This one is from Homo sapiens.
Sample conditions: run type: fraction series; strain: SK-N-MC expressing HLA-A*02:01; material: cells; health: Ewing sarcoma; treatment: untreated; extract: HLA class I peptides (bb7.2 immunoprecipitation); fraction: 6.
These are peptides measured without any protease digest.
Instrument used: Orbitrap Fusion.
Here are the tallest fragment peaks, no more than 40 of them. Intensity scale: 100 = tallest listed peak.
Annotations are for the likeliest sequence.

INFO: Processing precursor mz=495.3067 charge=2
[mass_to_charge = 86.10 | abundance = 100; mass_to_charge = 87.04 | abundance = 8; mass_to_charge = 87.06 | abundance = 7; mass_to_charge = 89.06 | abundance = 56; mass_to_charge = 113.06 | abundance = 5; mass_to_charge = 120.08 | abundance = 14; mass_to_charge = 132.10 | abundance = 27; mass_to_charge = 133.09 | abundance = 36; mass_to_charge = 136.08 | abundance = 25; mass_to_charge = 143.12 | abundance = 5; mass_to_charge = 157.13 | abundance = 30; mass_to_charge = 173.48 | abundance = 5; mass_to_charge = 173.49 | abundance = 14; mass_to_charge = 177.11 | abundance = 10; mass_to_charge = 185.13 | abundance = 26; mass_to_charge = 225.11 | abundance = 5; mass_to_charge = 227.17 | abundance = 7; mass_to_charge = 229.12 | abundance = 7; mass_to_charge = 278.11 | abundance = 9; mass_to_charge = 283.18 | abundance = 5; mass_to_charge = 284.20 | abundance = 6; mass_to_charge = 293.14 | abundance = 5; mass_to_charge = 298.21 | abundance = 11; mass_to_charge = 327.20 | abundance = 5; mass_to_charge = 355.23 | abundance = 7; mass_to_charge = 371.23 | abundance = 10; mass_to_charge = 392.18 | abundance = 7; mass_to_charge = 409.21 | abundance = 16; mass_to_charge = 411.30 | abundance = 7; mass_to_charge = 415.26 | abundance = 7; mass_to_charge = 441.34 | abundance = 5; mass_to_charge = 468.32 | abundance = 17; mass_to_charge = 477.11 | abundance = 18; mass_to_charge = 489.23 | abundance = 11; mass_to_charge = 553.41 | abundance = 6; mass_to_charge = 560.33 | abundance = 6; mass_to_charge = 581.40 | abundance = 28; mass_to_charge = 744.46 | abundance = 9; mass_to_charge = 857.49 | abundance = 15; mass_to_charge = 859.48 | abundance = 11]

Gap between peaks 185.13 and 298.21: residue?
For a gap of 113.08, the match is leucine or isoleucine (L/I), with residue mass 113.08.

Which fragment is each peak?
y1+ +L (132.10); y3+ +YN (409.21); b2+ +AL (185.13); b3+ +L (298.21); b4+ +L (411.30); b5+ +G (468.32); b6+ +I (581.40); b7+ +Y (744.46); y2-NH3+ (229.12); y3-NH3+ (392.18); a2+ (157.13); int LL (227.17); int YN (278.11); int LLG (284.20); L/I immonium (86.10); N immonium (87.06); Y immonium (136.08)

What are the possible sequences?
ALLLGIYNL - firm, 99%

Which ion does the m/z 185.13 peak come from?
mz=185.13; ion=b2+; description=the first 2 residues (AL), charge 1+

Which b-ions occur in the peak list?
b2, b3, b4, b5, b6 and b7.

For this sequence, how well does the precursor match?
From the calculated m/z, 495.3051, an error of +3.2 ppm follows.

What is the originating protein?
Hyccin 2 (HYCC2, Q8IXS8), residues 103 to 111.